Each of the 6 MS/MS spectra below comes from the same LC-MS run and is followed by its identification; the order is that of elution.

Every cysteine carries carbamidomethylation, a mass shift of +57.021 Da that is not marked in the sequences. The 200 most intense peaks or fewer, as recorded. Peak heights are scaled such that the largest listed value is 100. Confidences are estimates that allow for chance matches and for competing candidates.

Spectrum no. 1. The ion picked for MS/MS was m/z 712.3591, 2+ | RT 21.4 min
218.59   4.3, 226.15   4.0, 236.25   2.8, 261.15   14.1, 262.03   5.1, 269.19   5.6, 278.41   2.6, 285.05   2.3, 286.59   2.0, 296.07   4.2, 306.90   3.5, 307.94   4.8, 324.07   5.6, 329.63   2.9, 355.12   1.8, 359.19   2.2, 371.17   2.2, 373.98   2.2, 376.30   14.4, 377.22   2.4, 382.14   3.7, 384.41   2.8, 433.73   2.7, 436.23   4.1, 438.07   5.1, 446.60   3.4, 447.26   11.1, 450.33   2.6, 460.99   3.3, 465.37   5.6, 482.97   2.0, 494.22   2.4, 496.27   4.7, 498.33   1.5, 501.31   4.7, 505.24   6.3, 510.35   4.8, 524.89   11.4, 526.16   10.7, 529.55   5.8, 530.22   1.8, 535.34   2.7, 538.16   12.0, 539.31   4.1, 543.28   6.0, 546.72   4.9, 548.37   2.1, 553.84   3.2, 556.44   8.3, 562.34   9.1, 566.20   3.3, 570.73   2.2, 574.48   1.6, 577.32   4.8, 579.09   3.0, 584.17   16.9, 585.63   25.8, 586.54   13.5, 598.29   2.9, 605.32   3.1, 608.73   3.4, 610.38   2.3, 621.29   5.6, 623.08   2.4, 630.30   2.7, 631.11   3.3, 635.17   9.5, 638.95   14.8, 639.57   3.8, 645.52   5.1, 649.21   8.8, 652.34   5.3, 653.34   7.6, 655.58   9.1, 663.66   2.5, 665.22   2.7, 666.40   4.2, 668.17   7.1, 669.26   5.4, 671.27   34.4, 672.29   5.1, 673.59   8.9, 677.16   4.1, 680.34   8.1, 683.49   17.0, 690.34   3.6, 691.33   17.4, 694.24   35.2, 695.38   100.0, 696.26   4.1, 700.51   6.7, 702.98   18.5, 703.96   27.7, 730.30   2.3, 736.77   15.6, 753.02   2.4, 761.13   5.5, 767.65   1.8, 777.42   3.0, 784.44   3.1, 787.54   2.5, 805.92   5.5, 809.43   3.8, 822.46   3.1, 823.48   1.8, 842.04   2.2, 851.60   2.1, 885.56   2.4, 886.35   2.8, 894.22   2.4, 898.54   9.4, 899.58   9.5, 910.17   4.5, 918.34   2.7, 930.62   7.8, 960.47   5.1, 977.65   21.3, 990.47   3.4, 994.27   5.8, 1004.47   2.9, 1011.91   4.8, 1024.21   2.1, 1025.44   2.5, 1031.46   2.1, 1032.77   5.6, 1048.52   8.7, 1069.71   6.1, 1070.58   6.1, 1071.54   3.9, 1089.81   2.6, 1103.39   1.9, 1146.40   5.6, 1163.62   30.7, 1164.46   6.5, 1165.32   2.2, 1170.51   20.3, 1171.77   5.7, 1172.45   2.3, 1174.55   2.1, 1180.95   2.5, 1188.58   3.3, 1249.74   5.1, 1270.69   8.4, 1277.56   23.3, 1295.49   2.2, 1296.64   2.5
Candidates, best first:
- GPVTGNNISHAN[Deamidated]NK 0.95
- GPVTGNNISHANN[Deamidated]K 0.05
Backbone bonds with an ion: 11 of 13
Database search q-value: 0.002
Precursor neutral mass: 1422.704 Da
Stretches of unproven order: G1-P2, G5-N6
Marked peaks under the best match: 261.15 -> y2; 376.30 -> y3; 447.26 -> y4; 584.17 -> y5; 671.27 -> y6; 784.44 -> y7; 898.54 -> y8; 1170.51 -> y11; 585.63 -> y11²⁺; 635.17 -> y12²⁺; 355.12 -> b4; 526.16 -> b6; 977.65 -> b10; 1048.52 -> b11; 524.89 -> b11²⁺; 1163.62 -> b12; 1277.56 -> b13; 653.34 -> y6-H2O; 822.46 -> b9-H2O; 960.47 -> b10-NH3; 1031.46 -> b11-NH3; 226.15 -> a3; 377.22 -> y3 iso1; 672.29 -> y6 iso1; 1164.46 -> b12 iso1

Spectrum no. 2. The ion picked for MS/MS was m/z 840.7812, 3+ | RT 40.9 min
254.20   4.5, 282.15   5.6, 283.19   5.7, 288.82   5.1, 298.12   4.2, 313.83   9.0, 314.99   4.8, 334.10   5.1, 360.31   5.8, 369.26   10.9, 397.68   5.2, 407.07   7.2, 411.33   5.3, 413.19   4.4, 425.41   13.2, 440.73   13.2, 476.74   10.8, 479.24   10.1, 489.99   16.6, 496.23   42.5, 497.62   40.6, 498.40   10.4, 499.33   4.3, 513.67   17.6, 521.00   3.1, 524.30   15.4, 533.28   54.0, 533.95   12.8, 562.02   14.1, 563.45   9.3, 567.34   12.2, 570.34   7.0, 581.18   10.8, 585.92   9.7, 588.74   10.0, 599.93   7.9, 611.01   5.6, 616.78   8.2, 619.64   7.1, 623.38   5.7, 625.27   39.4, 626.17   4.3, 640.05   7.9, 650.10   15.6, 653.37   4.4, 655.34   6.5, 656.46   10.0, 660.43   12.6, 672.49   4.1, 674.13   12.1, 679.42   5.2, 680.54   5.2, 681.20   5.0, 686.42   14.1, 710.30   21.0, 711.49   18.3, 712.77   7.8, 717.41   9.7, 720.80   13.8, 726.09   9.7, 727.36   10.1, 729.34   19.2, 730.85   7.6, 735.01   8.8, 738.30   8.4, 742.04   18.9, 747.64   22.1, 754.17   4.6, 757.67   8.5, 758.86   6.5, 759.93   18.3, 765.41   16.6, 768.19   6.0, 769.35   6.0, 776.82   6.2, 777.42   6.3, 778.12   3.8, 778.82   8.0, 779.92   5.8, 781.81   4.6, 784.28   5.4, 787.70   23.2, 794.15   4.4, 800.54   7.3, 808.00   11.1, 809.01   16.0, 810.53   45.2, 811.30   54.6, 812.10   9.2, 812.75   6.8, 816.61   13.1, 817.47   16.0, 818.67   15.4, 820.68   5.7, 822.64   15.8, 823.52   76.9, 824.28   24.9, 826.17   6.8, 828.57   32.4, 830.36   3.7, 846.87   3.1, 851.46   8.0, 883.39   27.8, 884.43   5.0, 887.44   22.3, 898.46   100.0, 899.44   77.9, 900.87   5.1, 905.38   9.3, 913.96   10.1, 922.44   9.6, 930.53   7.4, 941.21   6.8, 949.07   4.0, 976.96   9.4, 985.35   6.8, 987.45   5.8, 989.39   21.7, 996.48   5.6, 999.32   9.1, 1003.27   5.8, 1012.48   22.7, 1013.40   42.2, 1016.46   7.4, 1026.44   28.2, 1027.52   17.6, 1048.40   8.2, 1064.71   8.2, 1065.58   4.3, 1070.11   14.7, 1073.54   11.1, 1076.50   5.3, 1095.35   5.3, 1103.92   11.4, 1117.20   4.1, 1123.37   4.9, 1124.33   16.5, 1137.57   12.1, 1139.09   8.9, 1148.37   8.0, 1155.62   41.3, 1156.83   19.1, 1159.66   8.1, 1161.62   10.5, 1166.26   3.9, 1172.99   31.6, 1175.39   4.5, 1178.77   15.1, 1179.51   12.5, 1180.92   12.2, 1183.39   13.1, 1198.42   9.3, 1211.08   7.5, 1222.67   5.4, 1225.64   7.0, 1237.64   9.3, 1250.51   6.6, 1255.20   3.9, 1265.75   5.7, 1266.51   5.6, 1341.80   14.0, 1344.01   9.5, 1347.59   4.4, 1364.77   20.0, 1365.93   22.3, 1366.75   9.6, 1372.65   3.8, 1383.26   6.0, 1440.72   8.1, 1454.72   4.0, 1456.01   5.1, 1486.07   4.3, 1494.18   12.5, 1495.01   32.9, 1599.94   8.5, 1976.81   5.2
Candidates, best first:
- RSHDALEANALSVEKSTGEVHLR picked at isotope +1 0.99
Backbone bonds with an ion: 19 of 22
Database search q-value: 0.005
Precursor neutral mass: 2519.322 Da (M+1 peak)
Stretches of unproven order: R1-S2, E7-A8, H21-L22
Marked peaks: 425.41 -> y3; 524.30 -> y4; 653.37 -> y5; 710.30 -> y6; 811.30 -> y7; 898.46 -> y8; 1026.44 -> y9; 1155.62 -> y10; 1341.80 -> y12; 1454.72 -> y13; 820.68 -> y15²⁺; 976.96 -> y18²⁺; 1012.48 -> y19²⁺; 1070.11 -> y20²⁺; 1139.09 -> y21²⁺; 496.23 -> b4; 567.34 -> b5; 680.54 -> b6; 440.73 -> b8²⁺; 497.62 -> b9²⁺; 533.28 -> b10²⁺; 1178.77 -> b11; 1265.75 -> b12; 1364.77 -> b13; 747.64 -> b14²⁺; 905.38 -> b17²⁺; 1172.99 -> b22²⁺; 1137.57 -> y10-H2O; 479.24 -> b4-NH3; 1048.40 -> b20²⁺ or b10-NH3; 1027.52 -> y9 iso1

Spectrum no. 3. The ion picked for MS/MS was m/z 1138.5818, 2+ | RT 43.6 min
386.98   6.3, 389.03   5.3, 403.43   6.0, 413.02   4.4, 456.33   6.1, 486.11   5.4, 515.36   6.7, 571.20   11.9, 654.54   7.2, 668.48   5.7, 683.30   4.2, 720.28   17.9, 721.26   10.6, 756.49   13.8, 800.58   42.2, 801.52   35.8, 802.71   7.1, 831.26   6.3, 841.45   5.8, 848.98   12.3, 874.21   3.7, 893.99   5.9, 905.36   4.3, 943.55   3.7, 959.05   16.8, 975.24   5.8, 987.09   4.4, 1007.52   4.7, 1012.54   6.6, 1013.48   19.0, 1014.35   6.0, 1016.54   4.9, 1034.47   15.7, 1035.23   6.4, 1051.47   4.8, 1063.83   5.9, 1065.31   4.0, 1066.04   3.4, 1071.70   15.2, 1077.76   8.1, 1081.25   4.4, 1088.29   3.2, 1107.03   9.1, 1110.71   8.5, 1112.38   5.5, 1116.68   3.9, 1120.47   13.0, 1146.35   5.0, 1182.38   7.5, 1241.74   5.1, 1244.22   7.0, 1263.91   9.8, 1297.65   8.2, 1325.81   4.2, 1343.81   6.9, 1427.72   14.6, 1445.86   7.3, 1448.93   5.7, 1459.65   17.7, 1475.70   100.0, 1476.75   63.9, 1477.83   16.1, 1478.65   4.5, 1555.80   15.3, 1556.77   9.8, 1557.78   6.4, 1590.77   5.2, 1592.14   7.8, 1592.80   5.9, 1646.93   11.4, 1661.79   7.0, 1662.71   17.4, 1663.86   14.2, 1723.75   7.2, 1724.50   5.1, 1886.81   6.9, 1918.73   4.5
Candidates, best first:
- KVESAVADPDSAASVQPAYVDR picked at isotope +1 0.99
Backbone bonds with an ion: 10 of 21
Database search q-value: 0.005
Precursor neutral mass: 2275.149 Da (M+1 peak)
Stretches of unproven order: K1-A5, P9-D10, S11-A13, S14-V15, P17-A18, V20-R22
Marked peaks: 389.03 -> y3; 720.28 -> y6; 1034.47 -> y9; 1263.91 -> y12; 1475.70 -> y14; 1590.77 -> y15; 1661.79 -> y16; 515.36 -> b5; 800.58 -> b8; 1012.54 -> b10; 1241.74 -> b13; 1427.72 -> b15; 1555.80 -> b16; 1723.75 -> b18; 1886.81 -> b19; 1016.54 -> y9-H2O; 668.48 -> b7-NH3; 721.26 -> y6 iso1; 1476.75 -> y14 iso1; 1556.77 -> b16 iso1

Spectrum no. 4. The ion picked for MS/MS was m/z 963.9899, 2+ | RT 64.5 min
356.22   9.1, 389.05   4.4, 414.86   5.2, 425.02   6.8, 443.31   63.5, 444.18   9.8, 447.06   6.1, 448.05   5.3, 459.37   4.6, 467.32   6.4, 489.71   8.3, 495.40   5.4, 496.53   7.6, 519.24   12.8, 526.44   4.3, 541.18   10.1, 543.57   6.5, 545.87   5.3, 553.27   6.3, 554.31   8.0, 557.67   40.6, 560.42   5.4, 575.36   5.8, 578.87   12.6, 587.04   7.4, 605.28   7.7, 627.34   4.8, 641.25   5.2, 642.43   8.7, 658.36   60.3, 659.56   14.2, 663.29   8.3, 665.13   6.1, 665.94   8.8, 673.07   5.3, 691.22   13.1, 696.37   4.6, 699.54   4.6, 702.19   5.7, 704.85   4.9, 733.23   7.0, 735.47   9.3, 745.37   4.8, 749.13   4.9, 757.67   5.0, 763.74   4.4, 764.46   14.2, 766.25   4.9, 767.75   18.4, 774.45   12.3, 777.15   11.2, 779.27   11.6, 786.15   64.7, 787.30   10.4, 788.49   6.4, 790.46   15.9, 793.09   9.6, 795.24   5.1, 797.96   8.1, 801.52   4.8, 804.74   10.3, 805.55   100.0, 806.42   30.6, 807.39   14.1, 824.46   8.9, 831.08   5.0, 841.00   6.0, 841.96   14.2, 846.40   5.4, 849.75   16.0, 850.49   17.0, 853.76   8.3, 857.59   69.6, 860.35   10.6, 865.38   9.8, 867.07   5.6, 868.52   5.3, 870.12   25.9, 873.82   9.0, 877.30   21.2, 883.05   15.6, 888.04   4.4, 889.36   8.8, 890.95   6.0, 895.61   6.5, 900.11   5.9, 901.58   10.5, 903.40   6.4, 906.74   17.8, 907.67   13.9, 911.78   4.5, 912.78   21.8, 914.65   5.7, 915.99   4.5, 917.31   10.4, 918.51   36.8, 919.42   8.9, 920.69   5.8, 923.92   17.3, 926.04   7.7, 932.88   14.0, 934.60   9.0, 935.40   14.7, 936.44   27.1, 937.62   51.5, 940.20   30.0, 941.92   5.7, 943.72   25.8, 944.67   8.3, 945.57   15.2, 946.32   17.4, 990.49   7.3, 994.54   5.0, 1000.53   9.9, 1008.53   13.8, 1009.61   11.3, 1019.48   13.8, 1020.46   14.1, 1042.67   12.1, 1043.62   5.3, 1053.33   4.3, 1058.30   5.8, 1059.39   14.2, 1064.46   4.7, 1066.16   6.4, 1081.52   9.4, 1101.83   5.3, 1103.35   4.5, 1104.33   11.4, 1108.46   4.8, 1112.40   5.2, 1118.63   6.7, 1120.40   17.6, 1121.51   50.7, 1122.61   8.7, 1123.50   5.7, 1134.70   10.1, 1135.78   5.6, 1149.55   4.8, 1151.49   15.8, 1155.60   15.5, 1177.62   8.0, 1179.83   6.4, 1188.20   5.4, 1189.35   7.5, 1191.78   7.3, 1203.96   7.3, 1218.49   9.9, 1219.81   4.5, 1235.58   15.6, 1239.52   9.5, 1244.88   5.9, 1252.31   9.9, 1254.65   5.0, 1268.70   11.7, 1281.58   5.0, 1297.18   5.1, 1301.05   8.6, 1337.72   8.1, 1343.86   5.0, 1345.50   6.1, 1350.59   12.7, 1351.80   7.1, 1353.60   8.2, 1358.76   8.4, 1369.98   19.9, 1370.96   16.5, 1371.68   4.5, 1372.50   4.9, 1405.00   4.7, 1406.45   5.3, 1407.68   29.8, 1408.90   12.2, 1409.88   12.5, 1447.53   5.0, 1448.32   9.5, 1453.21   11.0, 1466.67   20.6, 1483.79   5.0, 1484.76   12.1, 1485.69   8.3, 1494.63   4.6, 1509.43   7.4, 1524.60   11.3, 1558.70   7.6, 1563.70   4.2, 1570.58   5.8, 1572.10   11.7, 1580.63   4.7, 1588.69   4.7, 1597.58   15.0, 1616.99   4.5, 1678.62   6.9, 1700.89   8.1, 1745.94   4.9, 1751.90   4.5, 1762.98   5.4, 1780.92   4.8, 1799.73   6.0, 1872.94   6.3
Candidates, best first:
- LIEYGDTDTLFTNPAQK picked at isotope +1 0.99
Backbone bonds with an ion: 11 of 16
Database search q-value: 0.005
Precursor neutral mass: 1925.965 Da (M+1 peak)
Stretches of unproven order: T12-N13, P14-K17
Marked peaks: 443.31 -> y4; 658.36 -> y6; 805.55 -> y7; 918.51 -> y8; 1019.48 -> y9; 1134.70 -> y10; 1235.58 -> y11; 1350.59 -> y12; 1407.68 -> y13; 786.15 -> y14²⁺; 850.49 -> y15²⁺; 356.22 -> b3; 519.24 -> b4; 691.22 -> b6; 1008.53 -> b9; 1121.51 -> b10; 1268.70 -> b11; 1483.79 -> b13; 774.45 -> b7-H2O; 889.36 -> b8-H2O; 990.49 -> b9-H2O; 1466.67 -> b13-NH3; 1563.70 -> b14-NH3; 663.29 -> a6; 764.46 -> a7; 1751.90 -> a16; 444.18 -> y4 iso1; 659.56 -> y6 iso1; 806.42 -> y7 iso1; 919.42 -> y8 iso1; 1122.61 -> b10 iso1; 1135.78 -> y10 iso1

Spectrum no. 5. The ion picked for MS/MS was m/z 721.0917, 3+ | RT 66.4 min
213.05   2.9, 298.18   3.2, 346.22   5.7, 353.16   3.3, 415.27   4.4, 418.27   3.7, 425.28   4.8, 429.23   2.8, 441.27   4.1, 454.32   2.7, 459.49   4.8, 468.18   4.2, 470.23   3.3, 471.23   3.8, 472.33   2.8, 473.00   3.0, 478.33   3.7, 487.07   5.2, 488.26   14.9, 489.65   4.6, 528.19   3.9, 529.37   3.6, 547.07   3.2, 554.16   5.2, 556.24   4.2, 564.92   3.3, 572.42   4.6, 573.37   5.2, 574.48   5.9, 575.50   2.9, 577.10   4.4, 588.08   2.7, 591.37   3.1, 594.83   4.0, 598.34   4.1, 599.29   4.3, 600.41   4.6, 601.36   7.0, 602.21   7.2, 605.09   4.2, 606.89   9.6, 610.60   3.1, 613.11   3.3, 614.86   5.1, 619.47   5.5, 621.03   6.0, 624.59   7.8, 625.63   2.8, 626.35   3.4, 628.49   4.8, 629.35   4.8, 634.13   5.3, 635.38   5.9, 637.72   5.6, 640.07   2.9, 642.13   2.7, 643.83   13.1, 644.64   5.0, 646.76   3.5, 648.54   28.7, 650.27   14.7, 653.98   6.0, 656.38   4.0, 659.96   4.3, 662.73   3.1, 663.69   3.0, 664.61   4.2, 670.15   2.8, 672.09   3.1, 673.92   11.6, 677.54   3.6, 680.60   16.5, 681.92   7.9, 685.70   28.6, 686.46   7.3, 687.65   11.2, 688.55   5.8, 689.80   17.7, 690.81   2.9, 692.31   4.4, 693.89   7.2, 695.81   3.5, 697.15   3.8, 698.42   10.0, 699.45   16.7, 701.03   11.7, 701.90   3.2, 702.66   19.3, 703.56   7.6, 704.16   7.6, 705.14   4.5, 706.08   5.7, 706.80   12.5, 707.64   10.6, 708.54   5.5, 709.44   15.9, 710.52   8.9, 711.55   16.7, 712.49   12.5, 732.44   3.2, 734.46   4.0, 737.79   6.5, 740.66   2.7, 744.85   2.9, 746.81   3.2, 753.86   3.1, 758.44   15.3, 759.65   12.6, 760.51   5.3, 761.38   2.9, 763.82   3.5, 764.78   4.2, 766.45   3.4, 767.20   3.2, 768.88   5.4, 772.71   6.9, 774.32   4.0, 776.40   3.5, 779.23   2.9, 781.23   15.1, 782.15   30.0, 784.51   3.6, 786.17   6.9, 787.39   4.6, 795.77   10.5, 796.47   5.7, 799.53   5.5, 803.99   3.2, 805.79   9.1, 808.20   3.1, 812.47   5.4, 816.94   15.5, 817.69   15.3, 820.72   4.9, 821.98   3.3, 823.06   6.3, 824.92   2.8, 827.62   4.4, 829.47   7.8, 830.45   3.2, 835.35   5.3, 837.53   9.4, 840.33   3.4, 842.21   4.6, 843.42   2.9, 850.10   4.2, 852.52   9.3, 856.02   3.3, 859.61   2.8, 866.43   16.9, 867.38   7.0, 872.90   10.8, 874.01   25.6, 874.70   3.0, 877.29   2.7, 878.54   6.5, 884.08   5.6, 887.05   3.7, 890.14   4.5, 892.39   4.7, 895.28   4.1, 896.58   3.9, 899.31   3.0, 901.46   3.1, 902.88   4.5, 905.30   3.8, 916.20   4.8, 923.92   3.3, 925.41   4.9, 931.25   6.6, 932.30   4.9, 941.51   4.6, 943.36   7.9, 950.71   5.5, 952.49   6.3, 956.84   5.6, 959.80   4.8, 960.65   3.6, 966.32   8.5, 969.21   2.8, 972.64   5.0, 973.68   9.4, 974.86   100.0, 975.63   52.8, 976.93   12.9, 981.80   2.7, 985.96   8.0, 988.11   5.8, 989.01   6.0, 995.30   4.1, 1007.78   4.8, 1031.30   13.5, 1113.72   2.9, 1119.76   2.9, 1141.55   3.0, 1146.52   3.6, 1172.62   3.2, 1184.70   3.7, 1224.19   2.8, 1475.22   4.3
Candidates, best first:
- VLSDLAVSEKAAFAAIVEKAK picked at isotope +1 0.99
Backbone bonds with an ion: 10 of 20
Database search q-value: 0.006
Precursor neutral mass: 2160.253 Da (M+1 peak)
Stretches of unproven order: S3-L5, S8-A12, A15-E18, A20-K21
Marked peaks: 346.22 -> y3; 758.44 -> y7; 829.47 -> y8; 816.94 -> y16²⁺; 974.86 -> y19²⁺; 650.27 -> y19³⁺; 1031.30 -> y20²⁺; 599.29 -> b6; 698.42 -> b7; 1184.70 -> b12; 648.54 -> b19³⁺; 830.45 -> y8 iso1

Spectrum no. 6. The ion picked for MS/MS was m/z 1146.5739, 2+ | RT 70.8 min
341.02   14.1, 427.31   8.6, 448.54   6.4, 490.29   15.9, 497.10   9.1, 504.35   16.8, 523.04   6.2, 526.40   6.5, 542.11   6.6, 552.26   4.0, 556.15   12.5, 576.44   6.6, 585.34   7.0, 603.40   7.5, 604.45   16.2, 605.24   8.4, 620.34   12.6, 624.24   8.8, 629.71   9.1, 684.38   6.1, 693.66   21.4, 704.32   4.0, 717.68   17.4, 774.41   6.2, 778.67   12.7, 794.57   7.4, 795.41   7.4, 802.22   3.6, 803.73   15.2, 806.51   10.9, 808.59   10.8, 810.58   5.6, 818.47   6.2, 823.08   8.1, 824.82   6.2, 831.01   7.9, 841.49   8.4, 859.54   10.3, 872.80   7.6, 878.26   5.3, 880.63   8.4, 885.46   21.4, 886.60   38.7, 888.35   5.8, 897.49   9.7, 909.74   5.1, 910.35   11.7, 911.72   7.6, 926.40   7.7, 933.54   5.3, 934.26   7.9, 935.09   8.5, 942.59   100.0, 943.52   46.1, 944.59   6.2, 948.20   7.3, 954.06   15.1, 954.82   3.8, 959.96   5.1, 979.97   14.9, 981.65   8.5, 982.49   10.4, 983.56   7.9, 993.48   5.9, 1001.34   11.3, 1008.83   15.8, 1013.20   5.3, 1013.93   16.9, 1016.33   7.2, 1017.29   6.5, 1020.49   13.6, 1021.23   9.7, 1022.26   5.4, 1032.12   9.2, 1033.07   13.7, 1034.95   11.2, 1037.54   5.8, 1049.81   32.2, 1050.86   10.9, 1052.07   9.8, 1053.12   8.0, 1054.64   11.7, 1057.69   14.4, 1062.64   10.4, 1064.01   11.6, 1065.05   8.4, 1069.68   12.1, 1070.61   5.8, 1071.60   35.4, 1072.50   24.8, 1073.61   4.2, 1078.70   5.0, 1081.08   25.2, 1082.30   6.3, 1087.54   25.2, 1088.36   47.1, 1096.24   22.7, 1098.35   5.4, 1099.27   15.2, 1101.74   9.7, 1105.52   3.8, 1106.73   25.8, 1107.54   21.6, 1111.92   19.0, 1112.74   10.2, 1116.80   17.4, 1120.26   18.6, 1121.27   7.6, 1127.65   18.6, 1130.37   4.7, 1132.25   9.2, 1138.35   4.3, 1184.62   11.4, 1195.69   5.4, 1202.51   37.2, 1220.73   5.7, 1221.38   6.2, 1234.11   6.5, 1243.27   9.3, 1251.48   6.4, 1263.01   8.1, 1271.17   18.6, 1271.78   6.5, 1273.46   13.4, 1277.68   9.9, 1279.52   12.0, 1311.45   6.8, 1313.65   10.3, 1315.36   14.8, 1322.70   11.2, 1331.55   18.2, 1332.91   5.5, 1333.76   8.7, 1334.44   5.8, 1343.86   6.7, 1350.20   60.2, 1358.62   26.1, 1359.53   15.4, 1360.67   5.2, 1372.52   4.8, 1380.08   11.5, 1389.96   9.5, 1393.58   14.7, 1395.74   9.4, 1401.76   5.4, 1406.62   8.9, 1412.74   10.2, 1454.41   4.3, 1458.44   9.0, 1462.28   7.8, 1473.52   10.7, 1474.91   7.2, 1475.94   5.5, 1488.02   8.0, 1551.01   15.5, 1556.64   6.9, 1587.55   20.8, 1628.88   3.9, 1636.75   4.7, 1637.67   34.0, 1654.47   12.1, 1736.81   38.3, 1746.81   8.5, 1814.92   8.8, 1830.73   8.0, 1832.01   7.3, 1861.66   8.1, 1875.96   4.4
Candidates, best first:
- VDDLIVYDSSIEGPANIDEAR picked at isotope +1 0.99
Backbone bonds with an ion: 12 of 20
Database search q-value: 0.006
Precursor neutral mass: 2291.133 Da (M+1 peak)
Stretches of unproven order: V1-D3, P14-N16, D18-R21
Marked peaks: 490.29 -> y4; 603.40 -> y5; 885.46 -> y8; 942.59 -> y9; 1071.60 -> y10; 1184.62 -> y11; 1271.78 -> y12; 1358.62 -> y13; 1473.52 -> y14; 1636.75 -> y15; 981.65 -> y18²⁺; 556.15 -> b5; 818.47 -> b7; 933.54 -> b8; 1020.49 -> b9; 1220.73 -> b11; 1406.62 -> b13; 585.34 -> y5-H2O; 1202.51 -> b11-H2O; 1556.64 -> b15-H2O; 943.52 -> y9 iso1; 1072.50 -> y10 iso1; 1359.53 -> y13 iso1

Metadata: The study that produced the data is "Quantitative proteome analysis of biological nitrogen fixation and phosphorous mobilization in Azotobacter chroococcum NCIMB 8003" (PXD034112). Digestion enzyme: trypsin. Instrument: Orbitrap Fusion; fragmentation: CID. Fragment m/z values are accurate only to about 0.5.